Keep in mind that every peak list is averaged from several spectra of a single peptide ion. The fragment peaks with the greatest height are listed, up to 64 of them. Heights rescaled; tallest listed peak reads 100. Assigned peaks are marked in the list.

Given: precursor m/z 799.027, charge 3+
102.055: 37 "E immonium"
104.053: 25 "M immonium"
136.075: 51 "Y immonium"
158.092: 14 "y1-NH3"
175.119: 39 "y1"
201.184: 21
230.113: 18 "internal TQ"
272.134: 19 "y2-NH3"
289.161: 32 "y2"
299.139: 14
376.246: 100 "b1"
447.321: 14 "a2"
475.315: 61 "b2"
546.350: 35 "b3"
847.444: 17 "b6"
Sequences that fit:
- [+304.2054]-AVAADDEEMDATQYYENR (0.90)
Theoretical neutral mass: 2394.0588 Da
Protein: Lysine--tRNA ligase, cytoplasmic (At3g11710, Q9ZPI1)
Residues: 77-94
Species: Arabidopsis thaliana
Order not fixed by the main ion series: A4-D6, E7-E16

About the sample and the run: The sample was obtained from Arabidopsis thaliana. Precursor fragmentation: HCD.